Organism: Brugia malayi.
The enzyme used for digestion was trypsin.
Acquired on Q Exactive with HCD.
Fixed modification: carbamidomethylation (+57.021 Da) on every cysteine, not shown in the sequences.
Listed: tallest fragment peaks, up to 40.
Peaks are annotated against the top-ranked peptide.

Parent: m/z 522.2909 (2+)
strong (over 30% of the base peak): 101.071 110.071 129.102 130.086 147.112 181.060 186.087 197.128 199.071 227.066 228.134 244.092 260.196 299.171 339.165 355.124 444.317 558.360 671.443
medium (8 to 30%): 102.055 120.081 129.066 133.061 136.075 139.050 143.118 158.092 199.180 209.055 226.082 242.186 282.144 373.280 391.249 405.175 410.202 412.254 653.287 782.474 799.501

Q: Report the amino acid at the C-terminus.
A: K (lysine).

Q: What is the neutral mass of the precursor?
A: Using (m/z − 1.00728) × 2, the mass is 1042.567 Da.

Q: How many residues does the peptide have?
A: The peptide is 9 residues long.

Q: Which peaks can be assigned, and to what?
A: 147.112 y1, 260.196 y2, 373.280 y3, 444.317 y4, 558.360 y5, 671.443 y6, 799.501 y7, 129.102 y1-H2O, 130.086 y1-NH3, 242.186 y2-H2O, 782.474 y7-NH3, 227.066 b2-H2O, 355.124 b3-H2O, 653.287 b6-H2O, 102.055 a1, 158.092 internal-NA-CO, 186.087 internal-NA, 228.134 internal-IN, 244.092 internal-DQ, 299.171 internal-INA, 412.254 internal-INAL, 101.071 Imm-Q

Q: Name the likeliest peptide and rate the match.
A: EDQINALLK, near certain, 99%

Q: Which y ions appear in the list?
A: y1, y2, y3, y4, y5, y6 and y7.